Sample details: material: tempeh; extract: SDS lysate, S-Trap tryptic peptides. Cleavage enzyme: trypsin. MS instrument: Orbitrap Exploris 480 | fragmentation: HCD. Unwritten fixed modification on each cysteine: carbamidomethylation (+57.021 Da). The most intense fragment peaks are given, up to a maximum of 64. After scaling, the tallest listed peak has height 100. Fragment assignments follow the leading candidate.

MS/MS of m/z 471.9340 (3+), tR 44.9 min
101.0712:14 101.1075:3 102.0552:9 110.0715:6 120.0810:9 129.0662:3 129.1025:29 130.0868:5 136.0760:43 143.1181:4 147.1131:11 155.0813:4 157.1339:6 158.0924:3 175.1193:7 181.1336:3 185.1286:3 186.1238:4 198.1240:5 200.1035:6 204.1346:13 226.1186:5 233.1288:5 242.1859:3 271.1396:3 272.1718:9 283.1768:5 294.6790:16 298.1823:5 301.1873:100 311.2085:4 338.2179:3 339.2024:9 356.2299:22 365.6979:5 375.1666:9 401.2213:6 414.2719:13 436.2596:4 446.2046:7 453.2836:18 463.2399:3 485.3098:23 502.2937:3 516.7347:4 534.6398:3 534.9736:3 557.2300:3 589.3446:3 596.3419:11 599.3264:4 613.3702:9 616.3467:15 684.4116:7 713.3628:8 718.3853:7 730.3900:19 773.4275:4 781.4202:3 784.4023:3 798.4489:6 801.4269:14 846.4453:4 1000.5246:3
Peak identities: 147.1131 (y1 +K) | 204.1346 (y2 +G) | 301.1873 (y3 +P) | 414.2719 (y4 +L) | 485.3098 (y5 +A) | 613.3702 (y6 +Q) | 684.4116 (y7 +A) | 798.4489 (y8 +N) | 242.1859 (b2 +KL) | 356.2299 (b3 +N) | 453.2836 (b4 +P) | 616.3467 (b5 +Y) | 730.3900 (b6 +N) | 365.6979 (b6++) | 801.4269 (b7 +A) | 401.2213 (b7++) | 1000.5246 (b9 +QA) | 129.1025 (y1-H2O) | 130.0868 (y1-NH3) | 186.1238 (y2-H2O) | 283.1768 (y3-H2O) | 596.3419 (y6-NH3) | 781.4202 (y8-NH3) | 338.2179 (b3-H2O) | 339.2024 (b3-NH3) | 436.2596 (b4-NH3) | 599.3264 (b5-NH3) | 713.3628 (b6-NH3) | 784.4023 (b7-NH3) | 101.1075 (a1) | 773.4275 (a7) | 155.0813 (internal PG) | 157.1339 (internal AL-CO) | 185.1286 (internal AL) | 200.1035 (internal AQ) | 271.1396 (internal AQA) | 375.1666 (internal NPY) | 446.2046 (internal PYNA) | 101.0712 (imm Q) | 136.0760 (imm Y)
Interpretation: KLNPYNAQALPGK 0.99
Mods: none
Precursor mass error: +1.8 ppm
Matched intensity: 79%
Order taken from the database: K1-L2